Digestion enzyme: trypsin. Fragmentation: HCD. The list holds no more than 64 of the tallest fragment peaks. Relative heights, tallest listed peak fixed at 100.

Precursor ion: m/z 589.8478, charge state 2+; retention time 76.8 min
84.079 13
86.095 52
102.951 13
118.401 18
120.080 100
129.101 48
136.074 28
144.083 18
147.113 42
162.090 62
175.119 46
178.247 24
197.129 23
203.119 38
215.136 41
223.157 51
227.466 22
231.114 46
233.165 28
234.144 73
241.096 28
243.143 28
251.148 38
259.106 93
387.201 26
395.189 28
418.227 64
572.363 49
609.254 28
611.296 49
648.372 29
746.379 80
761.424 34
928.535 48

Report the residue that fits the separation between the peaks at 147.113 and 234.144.
For a gap of 87.031, the match is serine (S), with residue mass 87.032.

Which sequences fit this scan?
HINLGLLPSSK
Posterior probability: 99%

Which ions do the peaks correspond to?
y1 at 147.11, y2 at 234.14, y4 at 418.23, y9 at 928.54, b2 at 251.15, b6 at 648.37, y1-H2O at 129.10, a2 at 223.16, imm(K-NH3) at 84.08, imm(L/I) at 86.10

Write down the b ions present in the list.
b2 and b6.

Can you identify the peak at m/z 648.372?
m/z: 648.372 | Ion: b6 | Description: the first 6 residues (HINLGL), charge 1+

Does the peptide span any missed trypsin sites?
Zero missed sites.

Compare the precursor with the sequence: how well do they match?
Error in ppm: -0.7 (calculated m/z 589.8482).